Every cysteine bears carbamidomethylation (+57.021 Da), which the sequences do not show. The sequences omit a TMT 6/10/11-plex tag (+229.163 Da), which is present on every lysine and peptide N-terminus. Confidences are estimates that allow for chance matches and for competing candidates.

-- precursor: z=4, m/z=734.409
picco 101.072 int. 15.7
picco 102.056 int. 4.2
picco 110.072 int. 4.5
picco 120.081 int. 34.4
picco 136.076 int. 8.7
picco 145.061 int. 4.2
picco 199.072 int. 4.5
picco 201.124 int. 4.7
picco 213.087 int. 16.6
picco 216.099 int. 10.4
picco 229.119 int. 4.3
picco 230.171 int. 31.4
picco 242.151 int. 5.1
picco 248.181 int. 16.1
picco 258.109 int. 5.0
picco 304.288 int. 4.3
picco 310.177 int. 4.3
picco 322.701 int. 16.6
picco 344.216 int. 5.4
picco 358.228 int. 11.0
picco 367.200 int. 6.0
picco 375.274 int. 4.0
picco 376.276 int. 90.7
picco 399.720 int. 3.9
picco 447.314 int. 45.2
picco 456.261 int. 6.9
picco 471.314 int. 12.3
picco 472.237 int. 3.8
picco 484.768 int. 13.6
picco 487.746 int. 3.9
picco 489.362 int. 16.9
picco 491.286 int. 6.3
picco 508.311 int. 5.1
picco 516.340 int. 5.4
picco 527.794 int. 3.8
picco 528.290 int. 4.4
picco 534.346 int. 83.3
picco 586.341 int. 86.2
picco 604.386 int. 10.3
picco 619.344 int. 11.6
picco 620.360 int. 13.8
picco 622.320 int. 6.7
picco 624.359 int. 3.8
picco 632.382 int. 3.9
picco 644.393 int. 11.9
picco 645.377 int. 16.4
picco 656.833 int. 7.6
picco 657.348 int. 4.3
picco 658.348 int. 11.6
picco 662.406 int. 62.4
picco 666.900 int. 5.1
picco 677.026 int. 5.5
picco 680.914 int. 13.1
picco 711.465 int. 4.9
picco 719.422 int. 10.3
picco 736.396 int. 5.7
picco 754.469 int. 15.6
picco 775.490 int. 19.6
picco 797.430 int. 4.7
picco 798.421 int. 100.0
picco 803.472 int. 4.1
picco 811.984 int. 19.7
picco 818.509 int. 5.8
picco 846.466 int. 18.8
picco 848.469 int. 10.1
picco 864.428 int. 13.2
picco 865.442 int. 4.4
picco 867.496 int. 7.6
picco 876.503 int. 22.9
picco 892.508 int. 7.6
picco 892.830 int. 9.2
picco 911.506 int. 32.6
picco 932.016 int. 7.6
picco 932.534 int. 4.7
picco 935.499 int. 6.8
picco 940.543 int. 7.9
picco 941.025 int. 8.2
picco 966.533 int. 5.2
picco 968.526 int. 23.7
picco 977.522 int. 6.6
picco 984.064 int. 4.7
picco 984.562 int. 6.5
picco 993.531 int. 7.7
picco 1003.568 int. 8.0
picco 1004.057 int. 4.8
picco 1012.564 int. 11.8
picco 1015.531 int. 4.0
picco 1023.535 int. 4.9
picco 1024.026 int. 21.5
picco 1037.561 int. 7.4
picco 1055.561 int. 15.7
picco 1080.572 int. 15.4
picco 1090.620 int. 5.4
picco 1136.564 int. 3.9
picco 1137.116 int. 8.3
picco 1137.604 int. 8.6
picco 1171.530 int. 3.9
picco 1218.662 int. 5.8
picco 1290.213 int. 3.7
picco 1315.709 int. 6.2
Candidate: QIDPDLGSQEDFKDLLQSAK, 99%
Calculated monoisotopic mass: 2933.5955 Da
Intensity explained: 68%
Cleavages seen: 16 of 19
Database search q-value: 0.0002
Protein match: Amino acid transporter heavy chain SLC3A2 (Slc3a2, Q794F9)
Species: Rattus norvegicus
Precursor neutral mass: 2933.607 Da
Peaks accounted for: 376.28 y1 +K | 447.31 y2 +A | 534.35 y3 +S | 662.41 y4 +Q | 775.49 y5 +L | 754.47 y9++ | 811.98 y10++ +D | 876.50 y11++ +E | 1012.56 y14++ +GSQ | 358.23 b1 +Q | 471.31 b2 +I | 586.34 b3 +D | 798.42 b5 +PD | 911.51 b6 +L | 968.53 b7 +G | 1055.56 b8 +S | 1024.03 b14++ | 1080.57 b15++ +L | 1137.12 b16++ +L | 516.34 y3-H2O | 644.39 y4-H2O | 645.38 y4-NH3 | 322.70 y4-H2O++ | 803.47 y10-NH3++ | 867.50 y11-H2O++ | 932.02 y12-NH3++ | 145.06 internal-GS | 201.12 internal-ID-CO | 213.09 internal-DP | 216.10 internal-SQ | 229.12 internal-ID | 242.15 internal-LQ | 258.11 internal-QE | 620.36 internal-DFK | 101.07 imm Q | 102.06 imm E | 120.08 imm F | 230.17 whole tag

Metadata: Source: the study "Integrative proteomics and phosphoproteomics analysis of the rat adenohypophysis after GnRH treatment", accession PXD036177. Sample from Rattus norvegicus. Conditions of this sample: material: adenohypophysis; multiplexed conditions: negative control and GnRH (gonadorelin) treated. The protease here was trypsin. Spectra from Q Exactive HF, fragmentation method HCD.